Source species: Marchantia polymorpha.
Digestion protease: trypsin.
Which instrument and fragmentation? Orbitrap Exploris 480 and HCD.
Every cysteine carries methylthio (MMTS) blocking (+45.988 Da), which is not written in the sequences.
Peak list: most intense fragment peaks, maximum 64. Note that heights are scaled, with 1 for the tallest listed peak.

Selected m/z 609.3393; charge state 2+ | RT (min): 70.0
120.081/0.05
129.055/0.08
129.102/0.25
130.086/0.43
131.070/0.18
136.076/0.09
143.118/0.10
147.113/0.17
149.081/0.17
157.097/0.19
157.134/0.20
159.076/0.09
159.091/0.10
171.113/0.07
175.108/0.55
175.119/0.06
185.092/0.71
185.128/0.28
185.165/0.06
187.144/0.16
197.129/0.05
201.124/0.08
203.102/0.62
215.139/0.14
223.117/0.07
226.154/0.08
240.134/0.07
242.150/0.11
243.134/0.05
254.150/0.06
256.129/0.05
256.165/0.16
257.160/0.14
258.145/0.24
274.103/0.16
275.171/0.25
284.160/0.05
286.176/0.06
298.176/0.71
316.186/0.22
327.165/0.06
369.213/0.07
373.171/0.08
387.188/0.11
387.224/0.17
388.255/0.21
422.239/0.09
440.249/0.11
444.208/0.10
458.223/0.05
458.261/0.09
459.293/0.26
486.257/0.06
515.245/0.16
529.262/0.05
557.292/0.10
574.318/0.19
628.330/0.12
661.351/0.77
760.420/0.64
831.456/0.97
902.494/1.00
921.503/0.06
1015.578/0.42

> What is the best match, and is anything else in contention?
TTLAAVSDALQK
How sure: 0.99
Other contenders: none found

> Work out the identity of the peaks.
902.494	y(9)
831.456	y(8)
661.351	y(6)
185.092	b(2)-H2O
298.176	b(3)-H2O
760.420	y(7)
203.102	b(2)
175.108	a(2)
130.086	y(1)-NH3
1015.578	y(10)
185.128	int(LA)
459.293	y(4)
129.102	y(1)-H2O
275.171	y(2)
258.145	y(2)-NH3
316.186	b(3)
388.255	y(3)
157.134	int(LA-CO)
574.318	y(5)
147.113	y(1)
387.224	b(4)
187.144	int(TL-CO)
256.165	int(LAA)
274.103	int(SDA)
215.139	int(TL)
257.160	y(2)-H2O
387.188	int(SDAL)
242.150	int(LQ)
440.249	b(5)-H2O
557.292	y(5)-NH3
143.118	int(AV-CO)
458.261	b(5)
373.171	int(AVSD)
171.113	int(AV)
369.213	b(4)-H2O
286.176	int(TLA)
197.129	int(TL-H2O)

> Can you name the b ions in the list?
b2, b3, b4 and b5.